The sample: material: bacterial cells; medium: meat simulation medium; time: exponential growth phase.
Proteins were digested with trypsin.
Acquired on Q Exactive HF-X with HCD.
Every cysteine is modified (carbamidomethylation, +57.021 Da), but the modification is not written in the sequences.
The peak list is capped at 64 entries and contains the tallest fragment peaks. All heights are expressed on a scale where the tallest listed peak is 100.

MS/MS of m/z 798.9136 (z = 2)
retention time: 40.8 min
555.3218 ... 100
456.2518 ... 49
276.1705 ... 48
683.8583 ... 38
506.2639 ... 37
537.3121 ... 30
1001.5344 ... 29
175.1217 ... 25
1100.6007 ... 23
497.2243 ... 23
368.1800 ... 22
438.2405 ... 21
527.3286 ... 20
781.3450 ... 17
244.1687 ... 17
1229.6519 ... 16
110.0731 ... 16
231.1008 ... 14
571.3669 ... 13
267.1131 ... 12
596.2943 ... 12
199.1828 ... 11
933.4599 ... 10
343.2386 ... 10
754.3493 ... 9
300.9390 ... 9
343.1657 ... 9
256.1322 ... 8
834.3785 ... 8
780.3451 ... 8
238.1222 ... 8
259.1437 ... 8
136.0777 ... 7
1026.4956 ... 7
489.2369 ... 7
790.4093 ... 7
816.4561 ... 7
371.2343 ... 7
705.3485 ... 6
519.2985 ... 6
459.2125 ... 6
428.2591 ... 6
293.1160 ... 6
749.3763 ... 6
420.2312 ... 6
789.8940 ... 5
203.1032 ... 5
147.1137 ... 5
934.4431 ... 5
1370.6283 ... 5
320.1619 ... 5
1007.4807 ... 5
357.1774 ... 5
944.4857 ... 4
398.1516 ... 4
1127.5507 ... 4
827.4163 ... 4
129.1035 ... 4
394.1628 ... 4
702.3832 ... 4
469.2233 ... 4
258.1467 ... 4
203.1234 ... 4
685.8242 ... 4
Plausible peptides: {"VMHEVGQNMPVSLR": "99%"}
Mods: none
Mass error: +13.4 ppm
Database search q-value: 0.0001
Protein: L-serine dehydratase (sdaAA, A0A1D2LXS2)
Protein positions: 255-268
Observed mass: 1595.813 Da
Residues whose order the peaks leave open: G6-Q7, N8-M9, P10-L13
Fragment assignments: y12²⁺ (683.8583) | y9 (1001.5344) | y1 (175.1217) | y10 (1100.6007) | b4 (497.2243) | b3 (368.1800) | y11 (1229.6519) | imm(H) (110.0731) | y5 (571.3669) | b5 (596.2943) | p-NH3²⁺ (790.4093) | y7 (816.4561) | y13²⁺ (749.3763) | int(MHE) (398.1516) | a2 (203.1234)